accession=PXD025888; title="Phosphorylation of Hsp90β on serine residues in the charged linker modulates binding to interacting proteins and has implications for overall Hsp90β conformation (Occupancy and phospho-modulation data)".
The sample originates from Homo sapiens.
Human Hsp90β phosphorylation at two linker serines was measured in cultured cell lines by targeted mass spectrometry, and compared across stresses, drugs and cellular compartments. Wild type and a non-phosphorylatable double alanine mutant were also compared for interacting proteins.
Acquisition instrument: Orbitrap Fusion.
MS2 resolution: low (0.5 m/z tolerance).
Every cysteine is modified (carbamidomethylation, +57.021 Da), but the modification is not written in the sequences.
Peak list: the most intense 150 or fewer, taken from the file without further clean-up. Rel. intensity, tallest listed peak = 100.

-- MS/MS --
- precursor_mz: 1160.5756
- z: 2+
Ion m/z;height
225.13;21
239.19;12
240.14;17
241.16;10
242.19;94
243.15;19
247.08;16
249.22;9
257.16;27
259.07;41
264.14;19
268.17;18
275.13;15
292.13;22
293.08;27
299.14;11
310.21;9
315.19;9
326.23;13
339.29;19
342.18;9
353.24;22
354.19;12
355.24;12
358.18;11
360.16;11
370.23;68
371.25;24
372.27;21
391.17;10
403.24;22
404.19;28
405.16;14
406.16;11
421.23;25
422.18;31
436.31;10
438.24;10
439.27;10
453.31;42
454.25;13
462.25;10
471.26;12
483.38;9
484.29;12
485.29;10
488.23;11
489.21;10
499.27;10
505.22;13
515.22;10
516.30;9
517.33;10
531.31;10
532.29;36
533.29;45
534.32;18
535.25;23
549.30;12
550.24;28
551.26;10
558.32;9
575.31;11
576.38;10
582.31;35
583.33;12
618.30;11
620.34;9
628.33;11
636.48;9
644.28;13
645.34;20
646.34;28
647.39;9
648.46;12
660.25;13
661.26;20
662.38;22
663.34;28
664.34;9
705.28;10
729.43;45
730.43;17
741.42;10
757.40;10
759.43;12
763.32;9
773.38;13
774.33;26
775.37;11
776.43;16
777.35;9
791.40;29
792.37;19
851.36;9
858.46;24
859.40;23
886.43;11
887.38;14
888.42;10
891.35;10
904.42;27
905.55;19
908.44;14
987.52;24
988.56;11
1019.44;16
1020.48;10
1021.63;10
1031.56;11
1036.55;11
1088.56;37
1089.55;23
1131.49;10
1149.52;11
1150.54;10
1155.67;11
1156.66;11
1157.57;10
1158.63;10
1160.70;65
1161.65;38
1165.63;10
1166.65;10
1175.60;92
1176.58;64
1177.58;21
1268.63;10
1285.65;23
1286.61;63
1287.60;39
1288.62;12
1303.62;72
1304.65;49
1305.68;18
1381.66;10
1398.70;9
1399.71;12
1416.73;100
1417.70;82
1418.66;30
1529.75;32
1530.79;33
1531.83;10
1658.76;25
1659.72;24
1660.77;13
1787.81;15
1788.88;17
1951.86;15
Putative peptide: LQQYEEIIQSTEEFENALK(+8.01)
Estimated probability: 99%
Matched intensity: 54%; Cleavages seen: 16 of 18; Species: Homo sapiens; Measured neutral mass: 2319.137 Da; Residues the ladder does not order: L1-Q2, L18-K19
Interpreted peaks:
225.13 → b2-NH3
242.19 → b2
268.17 → y2
339.29 → y3
342.18 → a3
353.24 → b3-NH3
370.23 → b3
371.25 → b3 isotope
436.31 → y4-NH3
453.31 → y4
454.25 → y4 isotope
505.22 → a4
515.22 → b4-H2O
533.29 → b4
534.32 → b4 isotope
582.31 → y5
583.33 → y5 isotope
644.28 → b5-H2O
645.34 → b5-NH3
662.38 → b5
729.43 → y6
730.43 → y6 isotope
763.32 → a6
773.38 → b6-H2O
774.33 → b6-NH3
775.37 → b6-NH3 isotope
791.40 → b6
792.37 → b6 isotope
858.46 → y7
886.43 → b7-H2O
887.38 → b7-NH3
888.42 → b7-NH3 isotope
904.42 → b7
905.55 → b7 isotope
987.52 → y8
988.56 → y8 isotope
1088.56 → y9
1089.55 → y9 isotope
1175.60 → y10
1176.58 → y10 isotope
1285.65 → y11-H2O
1286.61 → y11-NH3
1287.60 → y11-NH3 isotope
1303.62 → y11
1304.65 → y11 isotope
1398.70 → y12-H2O
1399.71 → y12-NH3
1416.73 → y12
1417.70 → y12 isotope
1529.75 → y13
1530.79 → y13 isotope
1658.76 → y14
1659.72 → y14 isotope
1787.81 → y15
1788.88 → y15 isotope